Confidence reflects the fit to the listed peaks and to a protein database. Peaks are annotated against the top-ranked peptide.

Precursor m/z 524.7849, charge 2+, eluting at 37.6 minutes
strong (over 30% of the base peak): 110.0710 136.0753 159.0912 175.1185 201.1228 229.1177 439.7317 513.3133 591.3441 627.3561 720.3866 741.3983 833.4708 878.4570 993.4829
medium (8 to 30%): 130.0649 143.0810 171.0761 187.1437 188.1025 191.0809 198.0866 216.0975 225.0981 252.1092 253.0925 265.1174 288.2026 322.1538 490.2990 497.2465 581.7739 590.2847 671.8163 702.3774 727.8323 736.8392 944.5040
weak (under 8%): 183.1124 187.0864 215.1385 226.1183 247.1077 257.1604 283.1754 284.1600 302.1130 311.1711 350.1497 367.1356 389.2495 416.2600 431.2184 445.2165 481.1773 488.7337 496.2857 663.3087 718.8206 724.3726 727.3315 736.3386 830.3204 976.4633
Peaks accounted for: {"y1+ +R": 175.1185, "y3+ +LT": 389.2495, "y4+ +T": 490.2990, "y5+ +T": 591.3441, "y6+ +E": 720.3866, "y7+ +L": 833.4708, "b2+ +NT": 216.0975, "y6-H2O+": 702.3774, "b2-H2O+": 198.0866, "b3-H2O+": 311.1711, "a2+": 188.1025}
Top hit: NTLETTLTR, very high
Molecular formula: C43H77N13O17; Error: -0.8 ppm; Measured neutral mass: 1047.555 Da

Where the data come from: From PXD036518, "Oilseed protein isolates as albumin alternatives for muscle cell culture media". Sample details: organism: Brassica napus; material: rapeseed protein isolate; extract: alkaline extraction, acid precipitation, soluble at pH 7.2, ultrafiltration 3 kDa. The proteins were cleaved with trypsin. Mass spectrometer Orbitrap Exploris 480, fragmentation HCD.